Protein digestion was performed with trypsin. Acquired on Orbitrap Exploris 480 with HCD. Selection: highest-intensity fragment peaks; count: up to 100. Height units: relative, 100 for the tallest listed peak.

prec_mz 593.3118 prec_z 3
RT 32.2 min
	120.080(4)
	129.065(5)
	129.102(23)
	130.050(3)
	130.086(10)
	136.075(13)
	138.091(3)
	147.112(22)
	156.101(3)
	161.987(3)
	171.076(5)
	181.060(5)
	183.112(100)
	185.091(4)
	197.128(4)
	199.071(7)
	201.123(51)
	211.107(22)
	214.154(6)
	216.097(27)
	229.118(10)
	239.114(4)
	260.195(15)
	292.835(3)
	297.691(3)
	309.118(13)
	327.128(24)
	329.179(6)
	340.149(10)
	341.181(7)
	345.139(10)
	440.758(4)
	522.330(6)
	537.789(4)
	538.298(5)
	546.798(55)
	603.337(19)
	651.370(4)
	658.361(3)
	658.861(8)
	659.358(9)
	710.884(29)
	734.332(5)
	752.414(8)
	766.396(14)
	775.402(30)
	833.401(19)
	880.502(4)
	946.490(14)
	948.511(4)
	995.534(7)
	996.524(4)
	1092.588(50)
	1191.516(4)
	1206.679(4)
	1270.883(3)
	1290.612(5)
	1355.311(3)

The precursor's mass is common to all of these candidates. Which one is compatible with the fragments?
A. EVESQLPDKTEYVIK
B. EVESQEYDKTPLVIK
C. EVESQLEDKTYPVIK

Chosen: A (EVESQLPDKTEYVIK).

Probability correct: 99%
Matched peaks: 147.112: y1 +K | 260.195: y2 +I | 522.330: y4 +YV | 651.370: y5 +E | 752.414: y6 +T | 880.502: y7 +K | 440.758: y7 2+ | 995.534: y8 +D | 1092.588: y9 +P | 546.798: y9 2+ | 603.337: y10 2+ +L | 710.884: y12 2+ +SQ | 775.402: y13 2+ +E | 229.118: b2 +EV | 129.102: y1-H2O | 130.086: y1-NH3 | 537.789: y9-H2O 2+ | 658.361: y11-H2O 2+ | 658.861: y11-NH3 2+ | 766.396: y13-H2O 2+ | 211.107: b2-H2O | 340.149: b3-H2O | 201.123: a2 | 216.097: SQ internal | 327.128: ESQ-H2O internal | 329.179: SQL internal | 341.181: PDK internal | 345.139: ESQ internal | 734.332: PDKTEY internal | 136.075: Imm-Y | 659.358: y11-NH3 2+ M+1